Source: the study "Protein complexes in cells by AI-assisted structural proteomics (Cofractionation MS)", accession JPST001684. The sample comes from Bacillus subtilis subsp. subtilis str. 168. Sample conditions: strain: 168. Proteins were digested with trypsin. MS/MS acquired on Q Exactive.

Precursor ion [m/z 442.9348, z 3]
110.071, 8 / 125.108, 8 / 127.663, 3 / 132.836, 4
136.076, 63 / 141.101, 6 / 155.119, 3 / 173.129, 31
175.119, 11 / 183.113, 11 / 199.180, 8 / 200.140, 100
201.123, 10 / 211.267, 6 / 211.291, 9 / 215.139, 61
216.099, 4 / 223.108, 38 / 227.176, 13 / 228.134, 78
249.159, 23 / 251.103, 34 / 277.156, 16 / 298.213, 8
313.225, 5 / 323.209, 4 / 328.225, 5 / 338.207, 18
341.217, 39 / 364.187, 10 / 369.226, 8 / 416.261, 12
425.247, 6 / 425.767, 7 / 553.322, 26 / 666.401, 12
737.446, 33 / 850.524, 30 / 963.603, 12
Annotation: 175.119 = y1 +R, 416.261 = y3 +QL, 553.322 = y4 +H, 666.401 = y5 +L, 737.446 = y6 +A, 369.226 = y6^2+, 850.524 = y7 +L, 425.767 = y7^2+, 963.603 = y8 +L, 201.123 = b2 +LS, 364.187 = b3 +Y, 183.113 = b2-H2O, 173.129 = a2, 298.213 = int. LLA, 110.071 = imm H, 136.076 = imm Y
Peptide: LSYLLALHQLR, probability 99%
Calculated mass: 1325.7820 Da
Matched intensity: 37%
Cleavages seen: 8 of 10
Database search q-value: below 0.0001
Taxon: Bacillus subtilis
Neutral mass: 1325.783 Da
Residues the ladder does not order: L1-S2, Q9-L10